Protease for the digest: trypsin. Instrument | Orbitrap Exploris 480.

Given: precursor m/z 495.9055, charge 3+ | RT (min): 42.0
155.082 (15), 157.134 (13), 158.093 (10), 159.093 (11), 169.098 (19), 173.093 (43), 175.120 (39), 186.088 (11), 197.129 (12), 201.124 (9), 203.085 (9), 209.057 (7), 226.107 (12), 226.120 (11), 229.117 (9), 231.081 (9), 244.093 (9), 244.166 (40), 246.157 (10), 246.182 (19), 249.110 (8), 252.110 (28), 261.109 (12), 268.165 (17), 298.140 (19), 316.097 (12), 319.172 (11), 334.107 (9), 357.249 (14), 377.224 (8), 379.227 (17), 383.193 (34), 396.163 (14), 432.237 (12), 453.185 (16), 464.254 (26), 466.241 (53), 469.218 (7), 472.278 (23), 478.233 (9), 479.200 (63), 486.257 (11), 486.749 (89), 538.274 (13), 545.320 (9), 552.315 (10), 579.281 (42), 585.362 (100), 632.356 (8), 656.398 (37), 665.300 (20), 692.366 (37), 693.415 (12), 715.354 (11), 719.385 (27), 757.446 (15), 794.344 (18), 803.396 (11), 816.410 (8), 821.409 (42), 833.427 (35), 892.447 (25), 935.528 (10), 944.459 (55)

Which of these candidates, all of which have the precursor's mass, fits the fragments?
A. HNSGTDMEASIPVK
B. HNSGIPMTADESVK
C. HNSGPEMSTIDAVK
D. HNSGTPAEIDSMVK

Option D. Matched b and y ions by option: 4 for A, 3 for B, 5 for C and 12 for D.

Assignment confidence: 99%
Assigned peaks: y2 +VK 246.18; y3 +M 377.22; y4 +S 464.25; y5 +D 579.28; y6 +I 692.37; y7 +E 821.41; y8 +A 892.45; y11+++ +GTP 383.19; b2 +HN 252.11; b4 +SG 396.16; b5++ +T 249.11; b7 +PA 665.30; b8 +E 794.34; y7-H2O 803.40; b5-H2O 479.20; internal PAE 298.14; internal DSM-H2O 316.10; internal DSM 334.11